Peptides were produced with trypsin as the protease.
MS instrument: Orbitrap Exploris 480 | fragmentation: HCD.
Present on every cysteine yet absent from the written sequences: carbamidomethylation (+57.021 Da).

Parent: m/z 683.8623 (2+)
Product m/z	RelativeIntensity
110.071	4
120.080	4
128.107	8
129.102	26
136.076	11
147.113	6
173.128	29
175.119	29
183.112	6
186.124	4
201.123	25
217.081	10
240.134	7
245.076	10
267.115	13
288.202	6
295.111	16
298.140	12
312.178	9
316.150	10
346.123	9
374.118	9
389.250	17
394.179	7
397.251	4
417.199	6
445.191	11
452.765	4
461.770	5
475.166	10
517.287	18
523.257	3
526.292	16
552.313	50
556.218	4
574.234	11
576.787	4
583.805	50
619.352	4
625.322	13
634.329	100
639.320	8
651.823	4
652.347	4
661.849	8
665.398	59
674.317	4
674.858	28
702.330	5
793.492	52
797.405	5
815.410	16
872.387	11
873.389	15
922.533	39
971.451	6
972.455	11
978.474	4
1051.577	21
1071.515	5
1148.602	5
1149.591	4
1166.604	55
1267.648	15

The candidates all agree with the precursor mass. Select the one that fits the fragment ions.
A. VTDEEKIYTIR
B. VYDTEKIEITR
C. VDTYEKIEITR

Option A, VTDEEKIYTIR.

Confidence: 99%
Fragment annotation:
* 136.076 = imm Y
* 173.128 = a2
* 175.119 = y1
* 183.112 = b2-H2O
* 201.123 = b2
* 217.081 = int. TD
* 245.076 = int. DE
* 288.202 = y2
* 298.140 = b3-H2O
* 316.150 = b3
* 346.123 = int. TDE
* 374.118 = int. DEE
* 389.250 = y3
* 397.251 = y6 2+
* 417.199 = a4
* 445.191 = b4
* 452.765 = y7-H2O 2+
* 461.770 = y7 2+
* 475.166 = int. TDEE
* 517.287 = y8-H2O 2+
* 526.292 = y8 2+
* 552.313 = y4
* 556.218 = b5-H2O
* 574.234 = b5
* 583.805 = y9 2+
* 625.322 = y10-H2O 2+
* 634.329 = y10 2+
* 665.398 = y5
* 674.858 = p-H2O 2+
* 702.330 = b6
* 793.492 = y6
* 797.405 = b7-H2O
* 815.410 = b7
* 922.533 = y7
* 978.474 = b8
* 1051.577 = y8
* 1148.602 = y9-H2O
* 1166.604 = y9
* 1267.648 = y10